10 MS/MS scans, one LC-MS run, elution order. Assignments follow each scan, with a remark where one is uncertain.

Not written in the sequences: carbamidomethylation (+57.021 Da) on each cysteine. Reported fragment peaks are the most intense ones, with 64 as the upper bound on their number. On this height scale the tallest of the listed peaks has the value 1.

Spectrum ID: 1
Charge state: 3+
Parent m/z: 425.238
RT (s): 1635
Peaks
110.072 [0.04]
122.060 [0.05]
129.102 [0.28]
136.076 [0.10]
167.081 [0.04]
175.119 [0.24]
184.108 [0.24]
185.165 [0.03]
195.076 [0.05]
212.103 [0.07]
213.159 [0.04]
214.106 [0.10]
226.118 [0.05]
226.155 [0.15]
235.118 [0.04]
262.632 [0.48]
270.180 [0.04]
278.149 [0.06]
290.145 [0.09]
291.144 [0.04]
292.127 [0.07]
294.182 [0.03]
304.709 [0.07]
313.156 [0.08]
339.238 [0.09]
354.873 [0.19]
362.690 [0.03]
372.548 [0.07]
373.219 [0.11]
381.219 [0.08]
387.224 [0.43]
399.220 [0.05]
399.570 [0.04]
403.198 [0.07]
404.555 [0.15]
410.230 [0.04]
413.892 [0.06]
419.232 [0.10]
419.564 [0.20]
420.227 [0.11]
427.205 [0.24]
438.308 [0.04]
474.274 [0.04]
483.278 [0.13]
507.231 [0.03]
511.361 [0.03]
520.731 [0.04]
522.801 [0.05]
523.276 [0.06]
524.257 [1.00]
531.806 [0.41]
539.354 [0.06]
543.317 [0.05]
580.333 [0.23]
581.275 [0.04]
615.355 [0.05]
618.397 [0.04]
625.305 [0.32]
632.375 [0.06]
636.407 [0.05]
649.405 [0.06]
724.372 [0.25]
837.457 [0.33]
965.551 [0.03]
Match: NPPKLVTPHDR (firm)
Fragment matches: y4 524.257 | y4^2+ 262.632 | y10^3+ 387.224 | y9^2+ 531.806 | y7 837.457 | y5 625.305 | y6 724.372 | a2 184.108 | y3 427.205 | y1 175.119 | y10^2+ 580.333 | parent-NH3^3+ 419.564 | y9^3+ 354.873 | int(PK) 226.155 | y8^2+ 483.278 | b4-NH3 420.227 | y3^2+ 214.106 | y7^2+ 419.232 | y2 290.145 | int(PKL) 339.238 | y5^2+ 313.156 | b2 212.103 | b3-NH3 292.127 | b6 649.405 | int(PKLVT) 539.354 | b6-NH3 632.375 | b2-NH3 195.076 | int(PPKLVT) 636.407 | y9-H2O^2+ 522.801 | int(PKLV) 438.308 | y7-H2O^2+ 410.230 | b3-H2O 291.144 | int(PH) 235.118 | y8-H2O^2+ 474.274 | immonium H 110.072 | int(LV) 213.159 | y8 965.551 | y4-NH3 507.231 | int(LV-CO) 185.165 | y6^2+ 362.690

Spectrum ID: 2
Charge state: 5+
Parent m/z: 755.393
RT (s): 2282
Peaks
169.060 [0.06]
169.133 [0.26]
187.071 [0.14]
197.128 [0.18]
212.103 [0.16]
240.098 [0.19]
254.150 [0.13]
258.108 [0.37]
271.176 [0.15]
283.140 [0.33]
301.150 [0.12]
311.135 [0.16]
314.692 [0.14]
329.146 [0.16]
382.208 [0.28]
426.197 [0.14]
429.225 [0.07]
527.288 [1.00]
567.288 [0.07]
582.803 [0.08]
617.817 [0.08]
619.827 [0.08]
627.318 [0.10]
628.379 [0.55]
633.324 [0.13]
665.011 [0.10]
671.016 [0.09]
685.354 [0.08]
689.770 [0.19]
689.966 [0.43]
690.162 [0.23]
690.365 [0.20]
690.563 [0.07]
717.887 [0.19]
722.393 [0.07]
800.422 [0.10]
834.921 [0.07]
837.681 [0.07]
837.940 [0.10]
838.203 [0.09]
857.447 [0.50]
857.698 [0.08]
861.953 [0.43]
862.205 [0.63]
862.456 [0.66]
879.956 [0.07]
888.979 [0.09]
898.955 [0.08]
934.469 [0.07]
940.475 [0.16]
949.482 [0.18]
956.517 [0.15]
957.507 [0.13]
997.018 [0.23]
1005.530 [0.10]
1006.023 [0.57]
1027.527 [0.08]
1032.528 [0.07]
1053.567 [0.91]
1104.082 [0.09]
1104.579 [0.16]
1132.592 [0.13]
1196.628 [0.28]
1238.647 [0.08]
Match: EGAAPGAARPTAPN(+0.98)AQTPSHLGATLPVGQPVGGDPEVRK (tentative); or EGAAPGAARPTAPNAQ(+0.98)TPSHLGATLPVGQPVGGDPEVRK (speculative); or EGAAPGAARPTAPNAQTPSHLGATLPVGQPVGGDPEVRK via the M+1 peak (speculative)
Fragment matches (best match): y10^2+ 527.288 | y10 1053.567 | y5 628.379 | y8 857.447 | b3 258.108 | int(GQP) 283.140 | int(PVGQ) 382.208 | int(PV-CO) 169.133 | b3-H2O 240.098 | y14^2+ 717.887 | int(PV) 197.128 | b4 329.146 | b4-H2O 311.135 | y9 956.517 | b2 187.071 | y5^2+ 314.692 | b5 426.197 | int(PVG) 254.150 | a4 301.150 | y7 800.422 | y18^2+ 888.979 | y12 1238.647 | y12^2+ 619.827 | y11-NH3^2+ 582.803 | y8^2+ 429.225 | b12-H2O 1032.528 | b2-H2O 169.060

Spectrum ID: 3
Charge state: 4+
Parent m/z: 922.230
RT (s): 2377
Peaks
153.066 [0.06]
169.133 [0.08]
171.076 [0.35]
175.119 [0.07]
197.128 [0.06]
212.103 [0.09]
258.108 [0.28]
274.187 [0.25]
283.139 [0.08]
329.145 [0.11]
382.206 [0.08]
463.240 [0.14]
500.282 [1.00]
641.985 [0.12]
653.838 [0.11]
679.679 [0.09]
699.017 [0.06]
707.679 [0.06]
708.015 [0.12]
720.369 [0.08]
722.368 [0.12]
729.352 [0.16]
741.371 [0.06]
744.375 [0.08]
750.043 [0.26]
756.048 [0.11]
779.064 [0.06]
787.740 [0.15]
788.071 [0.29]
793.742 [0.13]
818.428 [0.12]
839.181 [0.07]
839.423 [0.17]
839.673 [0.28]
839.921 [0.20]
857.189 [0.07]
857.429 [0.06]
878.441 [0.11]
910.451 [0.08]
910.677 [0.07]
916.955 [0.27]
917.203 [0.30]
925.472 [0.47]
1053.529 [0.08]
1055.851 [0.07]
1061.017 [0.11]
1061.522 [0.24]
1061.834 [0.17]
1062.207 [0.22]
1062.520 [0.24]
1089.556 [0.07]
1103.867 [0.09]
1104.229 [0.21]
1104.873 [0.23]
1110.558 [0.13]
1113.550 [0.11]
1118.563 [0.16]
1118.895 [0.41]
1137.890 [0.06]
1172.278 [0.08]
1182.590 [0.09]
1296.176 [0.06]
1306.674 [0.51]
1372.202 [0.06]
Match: (+42.01)-EGAAPGAARPTAPNAQTPSHLGATLPVGQPVGGDPEVR (good)
Fragment matches: y4 500.282 | y13 1306.674 | y9 925.472 | y2 274.187 | y7 729.352 | y9^2+ 463.240 | y11 1110.558 | int(VGGD) 329.145 | y13^2+ 653.838 | int(APN) 283.139 | y10 1053.529 | y37^3+ 1172.278 | int(PVGQ) 382.206 | y1 175.119 | b29-H2O^2+ 1372.202 | b22^3+ 699.017

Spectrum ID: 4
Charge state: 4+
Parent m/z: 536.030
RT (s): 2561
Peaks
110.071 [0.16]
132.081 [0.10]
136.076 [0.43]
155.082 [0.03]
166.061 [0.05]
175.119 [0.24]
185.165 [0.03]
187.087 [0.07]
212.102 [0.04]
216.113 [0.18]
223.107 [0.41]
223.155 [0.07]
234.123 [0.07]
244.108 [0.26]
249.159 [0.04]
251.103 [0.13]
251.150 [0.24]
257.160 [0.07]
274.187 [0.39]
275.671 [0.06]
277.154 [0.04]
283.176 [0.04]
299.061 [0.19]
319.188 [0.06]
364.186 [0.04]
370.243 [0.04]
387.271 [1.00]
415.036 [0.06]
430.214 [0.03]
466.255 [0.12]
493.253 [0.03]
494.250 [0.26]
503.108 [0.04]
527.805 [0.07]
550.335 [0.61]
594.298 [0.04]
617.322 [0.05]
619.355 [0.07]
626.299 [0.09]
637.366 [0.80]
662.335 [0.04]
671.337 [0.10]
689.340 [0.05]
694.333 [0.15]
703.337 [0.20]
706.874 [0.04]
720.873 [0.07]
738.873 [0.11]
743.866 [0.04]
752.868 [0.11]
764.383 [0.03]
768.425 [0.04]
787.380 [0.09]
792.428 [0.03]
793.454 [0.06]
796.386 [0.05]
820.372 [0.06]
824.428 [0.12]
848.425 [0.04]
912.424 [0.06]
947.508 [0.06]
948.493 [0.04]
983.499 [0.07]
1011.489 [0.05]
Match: GWLHPNDKVM(+15.99)GPGVSYLVR (firm)
Fragment matches: y3 387.271 | y5 637.366 | y4 550.335 | immonium Y 136.076 | int(SY-CO) 223.107 | y2 274.187 | b2 244.108 | b4 494.250 | int(LH) 251.150 | y1 175.119 | b13^2+ 703.337 | a2 216.113 | immonium H 110.071 | b13-H2O^2+ 694.333 | int(SY) 251.103 | a4 466.255 | y15^2+ 824.428 | b14^2+ 752.868 | b11^2+ 626.299 | b15-H2O^2+ 787.380 | y2-NH3 257.160 | y5-H2O 619.355 | int(LH-CO) 223.155 | y4^2+ 275.671 | y7 793.454 | b7 820.372 | y5^2+ 319.188 | b15^2+ 796.386 | y3-NH3 370.243 | int(YL-CO) 249.159 | int(SYL) 364.186 | b14-H2O^2+ 743.866 | int(YL) 277.154 | int(PN) 212.102 | int(GP) 155.082 | y15-CH4SO^2+ 792.428

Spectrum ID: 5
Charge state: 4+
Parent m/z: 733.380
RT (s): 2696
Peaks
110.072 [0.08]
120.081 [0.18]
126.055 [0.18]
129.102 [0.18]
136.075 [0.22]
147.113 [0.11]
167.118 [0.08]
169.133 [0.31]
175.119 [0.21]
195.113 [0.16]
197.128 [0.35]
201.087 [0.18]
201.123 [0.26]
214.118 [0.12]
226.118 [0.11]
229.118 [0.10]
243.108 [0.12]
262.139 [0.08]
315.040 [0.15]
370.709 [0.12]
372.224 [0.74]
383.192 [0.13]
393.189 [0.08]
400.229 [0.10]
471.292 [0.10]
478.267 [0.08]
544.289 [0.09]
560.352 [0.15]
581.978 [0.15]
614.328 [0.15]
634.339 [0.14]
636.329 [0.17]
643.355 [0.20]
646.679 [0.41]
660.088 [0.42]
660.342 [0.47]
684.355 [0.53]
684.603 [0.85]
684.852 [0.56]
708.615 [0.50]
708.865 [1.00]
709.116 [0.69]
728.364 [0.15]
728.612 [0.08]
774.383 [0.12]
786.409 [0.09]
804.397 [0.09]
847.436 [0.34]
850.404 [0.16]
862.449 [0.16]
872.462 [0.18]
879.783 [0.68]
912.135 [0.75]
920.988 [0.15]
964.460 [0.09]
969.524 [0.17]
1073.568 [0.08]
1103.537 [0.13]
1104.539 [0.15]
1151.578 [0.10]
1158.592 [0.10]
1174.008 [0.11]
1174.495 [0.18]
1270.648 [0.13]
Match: VPPPPQSVSMAEQLRGEPWFHGKLSR (tentative)
Fragment matches: y25^4+ M+1 708.865 | y24^4+ M+1 684.603 | y24^3+ 912.135 | y25^4+ M+2 709.116 | y23^3+ 879.783 | y24^4+ M+2 684.852 | y24^4+ 684.355 | y25^4+ 708.615 | y23^4+ M+1 660.342 | y23^4+ 660.088 | b2 197.128 | y22^3+ 847.436 | a2 169.133 | y1 175.119 | immonium F 120.081 | y5 560.352 | y22^2+ 1270.648 | immonium H 110.072

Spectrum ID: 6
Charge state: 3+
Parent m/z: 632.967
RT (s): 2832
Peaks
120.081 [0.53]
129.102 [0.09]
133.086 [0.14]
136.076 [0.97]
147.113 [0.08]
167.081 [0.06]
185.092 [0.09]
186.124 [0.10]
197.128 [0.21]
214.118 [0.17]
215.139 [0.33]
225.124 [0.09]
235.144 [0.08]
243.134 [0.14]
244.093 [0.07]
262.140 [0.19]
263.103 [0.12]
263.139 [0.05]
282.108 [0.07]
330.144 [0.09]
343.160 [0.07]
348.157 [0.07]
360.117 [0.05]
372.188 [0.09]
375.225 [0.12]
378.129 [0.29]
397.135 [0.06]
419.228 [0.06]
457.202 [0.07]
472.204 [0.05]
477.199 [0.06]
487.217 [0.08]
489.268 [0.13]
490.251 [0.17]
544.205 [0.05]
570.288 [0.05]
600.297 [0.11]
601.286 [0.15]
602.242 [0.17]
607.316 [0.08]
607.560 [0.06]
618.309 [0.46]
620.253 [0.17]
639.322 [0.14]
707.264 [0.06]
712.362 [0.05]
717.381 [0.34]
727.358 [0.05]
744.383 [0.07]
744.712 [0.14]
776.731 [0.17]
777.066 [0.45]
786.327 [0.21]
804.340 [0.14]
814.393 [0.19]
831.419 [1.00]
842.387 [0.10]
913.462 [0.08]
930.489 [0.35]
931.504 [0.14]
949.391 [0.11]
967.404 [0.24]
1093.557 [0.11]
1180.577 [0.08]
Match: ELFDDPSYVNVQN(+0.98)LDK (fair); or ELFDDPSYVNVQ(+0.98)NLDK (speculative)
The fragments leave the site open.
Fragment matches (best match): y7 831.419 | immonium Y 136.076 | immonium F 120.081 | y5 618.309 | y8 930.489 | y6 717.381 | a2 215.139 | int(FDD) 378.129 | b8 967.404 | b7-H2O 786.327 | y2 262.140 | y7-NH3 814.393 | int(VN) 214.118 | b5 620.253 | y4 490.251 | b5-H2O 602.242 | y5-NH3 601.286 | b2 243.134 | y11^2+ 639.322 | b7 804.340 | int(FD) 263.103 | y3 375.225 | b8-H2O 949.391 | y5-H2O 600.297 | y9 1093.557 | int(VN-CO) 186.124 | y1-H2O 129.102 | b2-H2O 225.124 | int(PSY-H2O) 330.144 | int(PS) 185.092 | b3-H2O 372.188 | int(YV-CO) 235.144 | y1 147.113 | b4-H2O 487.217 | y10 1180.577 | y8-NH3 913.462 | int(PSY) 348.157 | int(VQN(+0.98)) 343.160 | int(NVQN(+0.98)) 457.202 | int(QN(+0.98)) 244.093 | int(PS-H2O) 167.081 | int(QN(+0.98)LD) 472.204 | int(YV) 263.139

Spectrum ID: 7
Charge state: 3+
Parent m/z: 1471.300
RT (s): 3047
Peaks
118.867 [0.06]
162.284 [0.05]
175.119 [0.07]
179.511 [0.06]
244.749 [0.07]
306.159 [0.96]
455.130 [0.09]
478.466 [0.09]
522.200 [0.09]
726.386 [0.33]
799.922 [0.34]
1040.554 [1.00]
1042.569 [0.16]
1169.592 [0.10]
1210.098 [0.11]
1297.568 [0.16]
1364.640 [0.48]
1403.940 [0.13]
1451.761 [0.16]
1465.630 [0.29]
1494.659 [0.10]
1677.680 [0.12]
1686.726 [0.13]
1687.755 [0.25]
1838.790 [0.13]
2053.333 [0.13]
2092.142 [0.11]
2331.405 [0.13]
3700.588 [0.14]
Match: MAGFDGSAWDEEEEEPPDHQYYNDFPGKEPPLGGVVDMR via the M+1 peak (tentative)
Fragment matches: y10 1040.554 | y2 306.159 | y24^2+ 1364.640 | y15^2+ 799.922 | y14^2+ 726.386 | y14 1451.761 | y11 1169.592 | b5 522.200 | y1 175.119

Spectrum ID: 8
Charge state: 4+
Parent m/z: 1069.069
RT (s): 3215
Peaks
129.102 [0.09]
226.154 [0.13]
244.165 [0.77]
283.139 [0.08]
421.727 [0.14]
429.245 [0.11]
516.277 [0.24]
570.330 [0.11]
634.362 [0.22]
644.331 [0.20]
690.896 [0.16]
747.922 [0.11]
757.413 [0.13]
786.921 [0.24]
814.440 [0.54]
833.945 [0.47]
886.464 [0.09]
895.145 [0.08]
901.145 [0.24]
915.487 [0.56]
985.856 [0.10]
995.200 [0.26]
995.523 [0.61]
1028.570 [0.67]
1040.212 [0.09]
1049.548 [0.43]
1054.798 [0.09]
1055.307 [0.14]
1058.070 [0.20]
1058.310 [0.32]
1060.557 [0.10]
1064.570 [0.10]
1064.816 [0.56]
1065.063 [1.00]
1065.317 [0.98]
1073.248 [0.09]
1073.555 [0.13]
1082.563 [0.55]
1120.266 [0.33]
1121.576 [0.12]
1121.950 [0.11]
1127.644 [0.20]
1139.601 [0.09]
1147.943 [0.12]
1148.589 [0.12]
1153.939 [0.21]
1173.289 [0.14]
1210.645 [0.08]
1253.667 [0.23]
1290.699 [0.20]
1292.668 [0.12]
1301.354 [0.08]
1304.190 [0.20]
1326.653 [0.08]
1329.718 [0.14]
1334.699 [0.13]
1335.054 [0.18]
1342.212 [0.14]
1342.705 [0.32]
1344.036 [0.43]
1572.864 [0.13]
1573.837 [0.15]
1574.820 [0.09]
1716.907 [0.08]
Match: LSRREAEALLQLNGDFLVRESTTTPGQYVLTGLQSGQPK (good)
Fragment matches: parent-NH3^4+ M+1 1065.063 | parent-NH3^4+ M+2 1065.317 | y2 244.165 | y10 1028.570 | parent-NH3^4+ 1064.816 | y9 915.487 | b29^3+ 1082.563 | y8 814.440 | b15^2+ 833.945 | b28^3+ 1049.548 | b37^3+ 1344.036 | b30^3+ 1120.266 | b24-NH3^2+ 1342.705 | b27^3+ 995.200 | y15^2+ 786.921 | y5 516.277 | b24^3+ 901.145 | b11^2+ 634.362 | b31^3+ 1153.939 | y12 1290.699 | y24^2+ 1304.190 | y11 1127.644 | y6 644.331 | b12^2+ 690.896 | b7^2+ 421.727 | b24-H2O^2+ 1342.212 | y2-H2O 226.154 | y7 757.413 | y4 429.245 | b13^2+ 747.922 | b10^2+ 570.330 | parent-H2O^4+ 1064.570 | y1-H2O 129.102 | b33^3+ 1210.645 | b36^3+ 1301.354 | int(PGQ) 283.139

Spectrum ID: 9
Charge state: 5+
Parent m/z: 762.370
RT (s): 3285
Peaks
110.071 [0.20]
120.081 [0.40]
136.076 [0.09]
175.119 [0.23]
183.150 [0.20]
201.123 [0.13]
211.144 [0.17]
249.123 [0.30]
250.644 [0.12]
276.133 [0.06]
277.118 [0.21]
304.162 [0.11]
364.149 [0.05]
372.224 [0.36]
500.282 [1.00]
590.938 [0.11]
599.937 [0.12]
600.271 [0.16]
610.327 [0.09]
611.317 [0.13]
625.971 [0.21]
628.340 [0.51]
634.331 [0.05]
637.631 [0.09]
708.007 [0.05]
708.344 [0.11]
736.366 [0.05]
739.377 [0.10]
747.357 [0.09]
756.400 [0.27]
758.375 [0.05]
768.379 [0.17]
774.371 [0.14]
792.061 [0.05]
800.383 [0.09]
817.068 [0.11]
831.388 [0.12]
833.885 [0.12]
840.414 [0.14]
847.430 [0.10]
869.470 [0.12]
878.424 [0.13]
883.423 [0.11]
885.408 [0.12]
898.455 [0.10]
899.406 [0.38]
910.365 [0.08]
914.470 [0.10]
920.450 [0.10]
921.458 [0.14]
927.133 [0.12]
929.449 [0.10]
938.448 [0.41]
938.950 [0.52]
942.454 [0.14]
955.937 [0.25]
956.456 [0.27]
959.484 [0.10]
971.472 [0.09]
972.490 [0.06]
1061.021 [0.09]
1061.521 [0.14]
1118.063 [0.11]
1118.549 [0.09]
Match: FESVSHLISYHMDNHLPIISAGSELCLQQPVER via the M+1 peak (good); or FESVSHLISYHMDN(+0.98)HLPIISAGSELCLQQPVER (speculative)
Deamidation and a 13C precursor both add about 1 Da.
Fragment matches (best match): y4 500.282 | y5 628.340 | immonium F 120.081 | b15^2+ 899.406 | a2 249.123 | y6 756.400 | b16^2+ 955.937 | y1 175.119 | b2 277.118 | int(LP-CO) 183.150 | immonium H 110.071 | int(LP) 211.144 | b15^3+ M+1 600.271 | b20^3+ 774.371 | b18^2+ M+1 1061.521 | y5-NH3 611.317 | int(IS) 201.123 | y7 869.470 | y4^2+ 250.644 | b15^3+ 599.937 | y12^2+ 708.344 | y2 304.162 | b22^3+ 817.068 | y6-NH3 739.377 | immonium Y 136.076 | y5-H2O 610.327 | b18^2+ 1061.021 | b7 800.383 | b16^3+ 637.631 | b3 364.149

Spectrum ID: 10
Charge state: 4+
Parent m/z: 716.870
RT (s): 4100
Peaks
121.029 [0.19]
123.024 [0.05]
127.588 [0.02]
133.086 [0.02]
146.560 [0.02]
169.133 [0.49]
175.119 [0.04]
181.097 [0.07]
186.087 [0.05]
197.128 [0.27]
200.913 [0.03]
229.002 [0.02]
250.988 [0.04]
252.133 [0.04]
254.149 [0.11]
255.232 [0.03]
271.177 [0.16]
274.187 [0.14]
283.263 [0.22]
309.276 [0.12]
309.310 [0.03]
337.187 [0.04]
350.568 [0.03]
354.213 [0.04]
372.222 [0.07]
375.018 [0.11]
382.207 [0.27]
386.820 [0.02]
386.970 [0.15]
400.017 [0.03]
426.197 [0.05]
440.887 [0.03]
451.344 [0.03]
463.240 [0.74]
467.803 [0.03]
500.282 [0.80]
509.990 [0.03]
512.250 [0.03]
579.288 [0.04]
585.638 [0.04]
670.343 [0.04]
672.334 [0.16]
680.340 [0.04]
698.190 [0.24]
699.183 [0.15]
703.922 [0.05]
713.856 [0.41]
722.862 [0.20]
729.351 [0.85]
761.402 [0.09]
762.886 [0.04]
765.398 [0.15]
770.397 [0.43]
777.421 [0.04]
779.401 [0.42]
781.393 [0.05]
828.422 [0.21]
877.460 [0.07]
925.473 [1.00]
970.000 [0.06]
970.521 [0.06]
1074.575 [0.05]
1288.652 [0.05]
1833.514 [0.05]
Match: PTAPNAQTPSHLGATLPVGQPVGGDPEVR via the M+1 peak (fair); or PTAPNAQTPSHLGATLPVGQ(+0.98)PVGGDPEVR (speculative)
Deamidation and a 13C precursor both add about 1 Da.
Fragment matches (best match): y9 925.473 | y7 729.351 | y4 500.282 | y9^2+ 463.240 | int(PV-CO) 169.133 | b16-H2O^2+ 770.397 | b16^2+ 779.401 | b15-H2O^2+ 713.856 | int(PV) 197.128 | int(PVGQ) 382.207 | y8 828.422 | b15^2+ 722.862 | y6 672.334 | y2 274.187 | int(PVG) 254.149 | b2-H2O 181.097 | b18^2+ 877.460 | b20^2+ 970.000 | y13-H2O 1288.652 | int(NA) 186.087 | b8 781.393 | int(PVGGD) 426.197 | b3-H2O 252.133 | y1 175.119 | b7 680.340

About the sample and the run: Source species: Homo sapiens. Digestion enzyme: trypsin. MS2 fragmentation method: HCD.